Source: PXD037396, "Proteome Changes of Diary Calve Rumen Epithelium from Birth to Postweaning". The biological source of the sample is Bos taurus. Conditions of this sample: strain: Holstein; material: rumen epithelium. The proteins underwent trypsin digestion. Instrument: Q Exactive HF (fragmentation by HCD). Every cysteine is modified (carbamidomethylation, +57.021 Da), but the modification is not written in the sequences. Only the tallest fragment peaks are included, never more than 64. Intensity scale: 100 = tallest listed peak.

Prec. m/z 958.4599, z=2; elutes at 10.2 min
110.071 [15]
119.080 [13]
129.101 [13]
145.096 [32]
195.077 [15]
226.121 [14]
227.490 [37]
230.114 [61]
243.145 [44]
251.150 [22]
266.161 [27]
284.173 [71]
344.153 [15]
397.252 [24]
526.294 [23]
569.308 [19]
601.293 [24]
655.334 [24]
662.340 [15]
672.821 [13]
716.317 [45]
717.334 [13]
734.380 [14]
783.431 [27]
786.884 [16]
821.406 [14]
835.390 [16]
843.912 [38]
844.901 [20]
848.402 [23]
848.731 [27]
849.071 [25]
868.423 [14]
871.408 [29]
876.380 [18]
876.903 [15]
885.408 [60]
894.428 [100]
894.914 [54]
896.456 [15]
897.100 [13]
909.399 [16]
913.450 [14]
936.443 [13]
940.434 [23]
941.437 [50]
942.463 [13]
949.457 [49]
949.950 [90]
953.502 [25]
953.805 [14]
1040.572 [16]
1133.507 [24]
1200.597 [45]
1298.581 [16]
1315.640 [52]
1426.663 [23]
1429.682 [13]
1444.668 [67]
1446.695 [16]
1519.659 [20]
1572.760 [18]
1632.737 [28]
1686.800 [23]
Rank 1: TQNKEDCSGLKEELHK (confident, 99%)
Mods: only the fixed ones
Formula: C78H130N24O30S
Precursor mass error: -2.8 ppm
Explained intensity: 58%
Bonds covered: 12 of 15
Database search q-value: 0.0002
Protein match: Glutathione-dependent dehydroascorbate reductase (LOC785216, E1BJ08)
Location: 464-479
Order taken from the database: T1-Q2, S8-L10
Ion assignments:
mz,ion
110.071,immonium H
129.101,y1-H2O
230.114,b2
243.145,int(NK)
251.150,int(LH)
266.161,y2-H2O
284.173,y2
344.153,b3
397.252,y3
526.294,y4
601.293,b5
655.334,y5
716.317,b6
783.431,y6
786.884,y13^2+
835.390,y14-NH3^2+
843.912,y14^2+
876.903,b15-NH3^2+
885.408,b15^2+
949.457,precursor-H2O^2+
949.950,precursor-NH3^2+
1040.572,y9
1200.597,y10
1298.581,y11-NH3
1315.640,y11
1426.663,y12-H2O
1444.668,y12
1519.659,b13
1572.760,y13
1632.737,b14
1686.800,y14